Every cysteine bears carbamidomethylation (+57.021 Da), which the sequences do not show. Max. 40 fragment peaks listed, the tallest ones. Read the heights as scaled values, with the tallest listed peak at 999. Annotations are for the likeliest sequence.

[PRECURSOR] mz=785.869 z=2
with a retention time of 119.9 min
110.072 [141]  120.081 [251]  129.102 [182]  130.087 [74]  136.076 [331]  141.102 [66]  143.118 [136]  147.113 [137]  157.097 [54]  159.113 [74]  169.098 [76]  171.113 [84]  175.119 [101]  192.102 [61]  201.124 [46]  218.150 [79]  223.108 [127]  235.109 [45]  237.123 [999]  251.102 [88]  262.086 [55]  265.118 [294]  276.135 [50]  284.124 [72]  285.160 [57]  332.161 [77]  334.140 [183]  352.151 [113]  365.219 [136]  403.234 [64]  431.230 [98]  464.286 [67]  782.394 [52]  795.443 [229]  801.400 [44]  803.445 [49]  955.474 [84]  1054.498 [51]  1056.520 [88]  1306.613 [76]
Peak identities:
y1 147.113
y2 218.150
y3 365.219
y4 464.286
y7 795.443
y8 955.474
y9 1056.520
y11 1306.613
b2 265.118
b3 352.151
y1-18 129.102
y1-17 130.087
y2-17 201.124
b3-18 334.140
a2 237.123
YS-28 internal 223.108
SF internal 235.109
YS internal 251.102
TC internal 262.086
PSF internal 332.161
PSFV internal 431.230
immonium F 120.081
immonium Y 136.076
Peptide candidates:
1) TYSYTCPSFVFAK	99%
Mods: only the fixed ones; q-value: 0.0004; Organism: Caenorhabditis elegans; Order not shown by the fragments: T1-Y2, P7-F9

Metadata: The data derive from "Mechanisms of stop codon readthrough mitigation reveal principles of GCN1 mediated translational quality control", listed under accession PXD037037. The study's record names Caenorhabditis elegans and Homo sapiens. Protease for the digest: trypsin. Fragment spectra were generated by HCD and measured on Q Exactive HF.